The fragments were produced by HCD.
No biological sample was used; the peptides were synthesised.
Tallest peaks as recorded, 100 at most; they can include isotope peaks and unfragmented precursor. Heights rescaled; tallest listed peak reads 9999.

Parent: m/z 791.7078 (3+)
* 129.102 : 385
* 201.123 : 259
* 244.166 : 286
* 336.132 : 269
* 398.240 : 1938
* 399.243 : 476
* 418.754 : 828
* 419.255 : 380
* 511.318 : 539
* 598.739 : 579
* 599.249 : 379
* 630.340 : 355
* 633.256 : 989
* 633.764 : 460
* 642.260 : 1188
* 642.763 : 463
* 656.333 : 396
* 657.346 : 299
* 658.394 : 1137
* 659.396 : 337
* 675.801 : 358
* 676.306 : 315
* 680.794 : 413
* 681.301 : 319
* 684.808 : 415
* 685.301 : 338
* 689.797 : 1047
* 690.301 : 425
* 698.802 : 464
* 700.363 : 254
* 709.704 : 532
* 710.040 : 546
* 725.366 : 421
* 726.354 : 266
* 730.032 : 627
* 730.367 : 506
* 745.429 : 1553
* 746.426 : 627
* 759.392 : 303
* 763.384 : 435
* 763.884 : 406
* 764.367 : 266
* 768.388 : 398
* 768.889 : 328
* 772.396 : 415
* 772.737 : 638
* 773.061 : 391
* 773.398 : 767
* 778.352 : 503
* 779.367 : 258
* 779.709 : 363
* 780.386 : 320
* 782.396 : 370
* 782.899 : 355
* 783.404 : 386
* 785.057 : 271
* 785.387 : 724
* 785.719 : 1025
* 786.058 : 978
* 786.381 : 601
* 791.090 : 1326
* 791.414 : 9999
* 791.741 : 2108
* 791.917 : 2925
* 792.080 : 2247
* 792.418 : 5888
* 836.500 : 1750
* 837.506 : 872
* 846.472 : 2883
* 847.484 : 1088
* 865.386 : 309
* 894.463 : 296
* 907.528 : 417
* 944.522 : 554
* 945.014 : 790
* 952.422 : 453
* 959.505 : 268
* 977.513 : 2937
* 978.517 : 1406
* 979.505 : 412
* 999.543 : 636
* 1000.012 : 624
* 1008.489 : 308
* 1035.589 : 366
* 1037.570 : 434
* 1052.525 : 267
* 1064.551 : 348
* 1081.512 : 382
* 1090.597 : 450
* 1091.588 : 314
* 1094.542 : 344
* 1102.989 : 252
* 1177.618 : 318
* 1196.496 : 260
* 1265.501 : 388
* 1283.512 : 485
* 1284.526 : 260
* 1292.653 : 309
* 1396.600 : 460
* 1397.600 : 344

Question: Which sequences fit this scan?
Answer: YRGDTGGASSEDSLMTSFLPGPK (prob. 99%)

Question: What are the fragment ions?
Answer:
129.102 → y1-H2O+
201.123 → internal-SL
244.166 → y2+
398.240 → y4+
399.243 → y4+ iso1
511.318 → y5+
598.739 → b12++
633.256 → b6-NH3+
642.260 → b13++
642.763 → b13++ iso1
658.394 → y6+
659.396 → y6+ iso1
689.797 → b14-H2O++
690.301 → b14-H2O++ iso1
698.802 → b14++
745.429 → y7+
746.426 → y7+ iso1
778.352 → b8+
846.472 → y8+
865.386 → b9+
952.422 → b10+
959.505 → y9-H2O+
977.513 → y9+
978.517 → y9+ iso1
1090.597 → y10+
1177.618 → y11+
1196.496 → b12+
1265.501 → b13-H2O+
1283.512 → b13+
1284.526 → b13+ iso1
1292.653 → y12+
1396.600 → b14+
1397.600 → b14+ iso1

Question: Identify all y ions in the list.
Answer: y2, y4, y5, y6, y7, y8, y9, y10, y11 and y12.